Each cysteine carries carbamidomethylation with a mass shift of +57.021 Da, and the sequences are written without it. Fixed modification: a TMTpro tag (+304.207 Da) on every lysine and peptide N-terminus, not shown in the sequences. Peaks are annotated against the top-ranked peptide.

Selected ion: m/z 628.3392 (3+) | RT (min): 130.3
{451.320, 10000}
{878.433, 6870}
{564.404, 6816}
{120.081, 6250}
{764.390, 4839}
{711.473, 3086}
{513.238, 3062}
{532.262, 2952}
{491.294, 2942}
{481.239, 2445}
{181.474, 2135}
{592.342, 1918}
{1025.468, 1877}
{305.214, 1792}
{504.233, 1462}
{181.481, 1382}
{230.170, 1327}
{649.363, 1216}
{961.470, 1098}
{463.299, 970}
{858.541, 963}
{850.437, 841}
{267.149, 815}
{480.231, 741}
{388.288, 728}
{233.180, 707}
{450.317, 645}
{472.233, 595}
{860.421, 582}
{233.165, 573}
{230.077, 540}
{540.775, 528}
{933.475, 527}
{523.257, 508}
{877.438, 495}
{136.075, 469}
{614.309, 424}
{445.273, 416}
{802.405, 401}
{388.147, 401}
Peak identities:
451.320: y1 +K
564.404: y2 +I
711.473: y3 +F
858.541: y4 +F
491.294: b1 +W
592.342: b2 +T
649.363: b3 +G
764.390: b4 +D
878.433: b5 +N
1025.468: b6 +M[+15.9949]
860.421: b5-H2O
961.470: b6-CH4SO
463.299: a1
850.437: a5
230.077: DN internal
388.147: TGDN internal
120.081: imm. F
305.214: cleaved tag
Proposed sequence: WTGDNM[+15.9949]FFIK
Est. probability: 99%
Mods: oxidation on M6; Molecular formula: C76[13C]14H133N15[15N]4O22S; Calculated monoisotopic mass: 1881.9944 Da; Backbone bonds with an ion: 9 of 9; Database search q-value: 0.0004; Stretches of unproven order: none

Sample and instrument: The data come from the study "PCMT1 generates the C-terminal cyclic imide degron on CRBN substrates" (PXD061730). Organisms in this study: Homo sapiens and Mus musculus. Experimental condition: run type: fraction series; material: hippocampus; tmt channels: wild type and Crbn knockout mice (4 each); fraction: 7. The proteins had been digested by trypsin. Mass spectrometer Orbitrap Eclipse, fragmentation HCD.